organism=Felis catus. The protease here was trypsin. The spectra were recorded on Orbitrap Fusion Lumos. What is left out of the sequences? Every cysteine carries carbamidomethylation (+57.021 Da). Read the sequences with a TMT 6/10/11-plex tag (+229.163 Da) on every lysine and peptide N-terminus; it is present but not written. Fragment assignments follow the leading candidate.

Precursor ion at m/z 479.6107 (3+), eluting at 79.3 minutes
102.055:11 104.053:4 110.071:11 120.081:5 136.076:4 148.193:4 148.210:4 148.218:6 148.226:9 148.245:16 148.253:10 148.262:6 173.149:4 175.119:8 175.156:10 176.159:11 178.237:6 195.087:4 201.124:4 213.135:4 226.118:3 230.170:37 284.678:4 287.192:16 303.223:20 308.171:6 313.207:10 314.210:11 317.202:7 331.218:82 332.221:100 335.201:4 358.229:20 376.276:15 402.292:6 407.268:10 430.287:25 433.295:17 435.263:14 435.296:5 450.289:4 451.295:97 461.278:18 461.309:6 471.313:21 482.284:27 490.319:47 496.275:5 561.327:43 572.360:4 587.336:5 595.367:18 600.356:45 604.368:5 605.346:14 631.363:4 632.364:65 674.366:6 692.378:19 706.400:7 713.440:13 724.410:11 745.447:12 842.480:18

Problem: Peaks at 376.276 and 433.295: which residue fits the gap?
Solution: Between the peaks lies a gap of 57.019, matching glycine (G), for which the residue mass is 57.021.

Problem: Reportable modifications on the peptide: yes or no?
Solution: Modifications to report: none.

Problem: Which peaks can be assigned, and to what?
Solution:
* 376.28 = y1
* 433.30 = y2
* 490.32 = y3
* 605.35 = y4
* 692.38 = y5
* 317.20 = b1
* 430.29 = b2
* 561.33 = b3
* 632.36 = b4
* 745.45 = b5
* 587.34 = y4-H2O
* 674.37 = y5-H2O
* 402.29 = a2
* 604.37 = a4
* 104.05 = Imm-M
* 230.17 = cleaved tag

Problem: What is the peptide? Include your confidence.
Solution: SIMALSDGGK
Est. probability: 99%
Competing matches: none

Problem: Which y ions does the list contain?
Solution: y1, y2, y3, y4 and y5.

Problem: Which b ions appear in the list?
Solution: b1, b2, b3, b4 and b5.

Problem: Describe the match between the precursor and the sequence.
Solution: The deviation from the calculated m/z of 479.6110 is -0.5 ppm.